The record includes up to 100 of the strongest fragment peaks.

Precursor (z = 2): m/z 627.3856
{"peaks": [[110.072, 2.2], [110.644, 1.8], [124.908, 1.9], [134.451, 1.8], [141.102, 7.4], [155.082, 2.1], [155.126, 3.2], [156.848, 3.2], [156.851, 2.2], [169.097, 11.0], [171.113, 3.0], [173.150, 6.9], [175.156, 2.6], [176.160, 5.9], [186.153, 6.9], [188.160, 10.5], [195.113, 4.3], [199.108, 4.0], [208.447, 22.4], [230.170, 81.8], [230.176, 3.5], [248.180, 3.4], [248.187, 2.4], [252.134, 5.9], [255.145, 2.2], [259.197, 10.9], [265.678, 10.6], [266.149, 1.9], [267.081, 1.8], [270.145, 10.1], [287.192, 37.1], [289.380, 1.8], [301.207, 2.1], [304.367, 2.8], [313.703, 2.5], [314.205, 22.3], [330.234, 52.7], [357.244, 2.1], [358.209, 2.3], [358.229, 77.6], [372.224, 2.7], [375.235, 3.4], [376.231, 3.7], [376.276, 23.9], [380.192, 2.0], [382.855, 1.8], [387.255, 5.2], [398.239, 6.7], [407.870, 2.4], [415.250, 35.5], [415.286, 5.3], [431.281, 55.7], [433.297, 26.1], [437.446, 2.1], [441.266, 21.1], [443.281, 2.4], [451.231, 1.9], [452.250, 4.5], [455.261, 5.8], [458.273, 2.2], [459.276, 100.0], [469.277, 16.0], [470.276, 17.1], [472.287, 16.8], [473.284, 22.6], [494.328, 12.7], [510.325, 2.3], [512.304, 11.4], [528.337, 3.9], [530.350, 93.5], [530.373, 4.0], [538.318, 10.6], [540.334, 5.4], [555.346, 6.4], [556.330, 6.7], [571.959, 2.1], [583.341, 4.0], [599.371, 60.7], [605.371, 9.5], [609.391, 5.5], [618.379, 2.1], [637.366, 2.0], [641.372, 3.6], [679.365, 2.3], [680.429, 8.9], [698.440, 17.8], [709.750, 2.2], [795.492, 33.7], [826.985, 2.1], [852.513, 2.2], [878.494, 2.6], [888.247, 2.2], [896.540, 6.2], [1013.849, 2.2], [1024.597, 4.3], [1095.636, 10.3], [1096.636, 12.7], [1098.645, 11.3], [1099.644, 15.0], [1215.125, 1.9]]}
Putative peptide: (+229.16)-GATPAPPGK(+229.16), near certain, 99%
Theoretical neutral mass: 1252.7545 Da; Precursor error: +1.7 ppm; Taxon: Homo sapiens; Neutral mass: 1252.757 Da
Peak annotations:
ion	m/z
internal PA-CO	141.102
internal PG	155.082
internal PA	169.097
internal TP-CO	171.113
internal PP	195.113
internal TP	199.108
intact tag	230.170
internal PPG	252.134
a1	259.197
internal PAP	266.149
internal ATP	270.145
b1	287.192
y4++	314.205
a2	330.234
b2	358.229
y1	376.276
y2-H2O	415.286
a3	431.281
y2	433.297
b3-H2O	441.266
b3	459.276
a4	528.337
y3	530.350
b4-H2O	538.318
b4	556.330
y4-H2O	609.391
precursor-H2O++	618.379
y5	698.440
y6	795.492
b8	878.494
y7	896.540

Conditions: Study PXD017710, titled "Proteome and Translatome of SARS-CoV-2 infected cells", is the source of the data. The sample was taken from Homo sapiens. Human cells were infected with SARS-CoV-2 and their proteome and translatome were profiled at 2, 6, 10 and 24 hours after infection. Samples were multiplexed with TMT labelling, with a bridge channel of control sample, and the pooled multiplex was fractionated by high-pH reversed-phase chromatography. Sample conditions: run type: fraction series; material: cells; fraction: 5. Protease: trypsin. Note that the data were acquired on Q Exactive HF with HCD fragmentation.